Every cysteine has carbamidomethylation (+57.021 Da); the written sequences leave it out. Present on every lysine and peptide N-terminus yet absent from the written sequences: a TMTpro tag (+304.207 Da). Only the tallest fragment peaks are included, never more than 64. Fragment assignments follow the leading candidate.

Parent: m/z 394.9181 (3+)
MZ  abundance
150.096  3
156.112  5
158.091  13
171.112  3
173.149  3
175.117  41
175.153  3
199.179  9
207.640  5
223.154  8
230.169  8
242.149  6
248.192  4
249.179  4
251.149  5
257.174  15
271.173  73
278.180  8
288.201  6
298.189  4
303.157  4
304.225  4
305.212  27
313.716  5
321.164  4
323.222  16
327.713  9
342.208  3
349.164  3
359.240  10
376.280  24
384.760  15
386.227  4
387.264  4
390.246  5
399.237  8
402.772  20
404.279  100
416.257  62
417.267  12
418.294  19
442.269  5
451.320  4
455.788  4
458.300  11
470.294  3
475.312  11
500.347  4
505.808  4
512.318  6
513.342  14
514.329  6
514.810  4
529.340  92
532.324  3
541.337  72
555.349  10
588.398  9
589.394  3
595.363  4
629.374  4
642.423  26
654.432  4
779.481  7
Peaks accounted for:
ion	m/z
y1	175.117
y2	288.201
y3	359.240
y4	416.257
y5	529.340
y6	642.423
y7	779.481
y7++	390.246
b1	404.279
b2	541.337
b2++	271.173
b3++	327.713
y1-NH3	158.091
y3-NH3	342.208
y4-NH3	399.237
y5-NH3	512.318
a1	376.280
a2	513.342
internal IG	171.112
internal HI-CO	223.154
internal IGA	242.149
internal HI	251.149
whole tag	305.212
Peptide matches:
  VHIIGALR (90%)
Error: -20.6 ppm
Backbone bonds with an ion: 7 of 7
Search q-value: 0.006
Species: Homo sapiens
Measured neutral mass: 1181.732 Da
Termini: one end was not made by the enzyme

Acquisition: The study's record names Homo sapiens and Bos taurus. The sample: strain: Expi293; material: cell line tryptic peptides; treatment: Tris quench. Enzyme: trypsin. The measurements used Orbitrap Ascend as the mass spectrometer and HCD for fragmentation.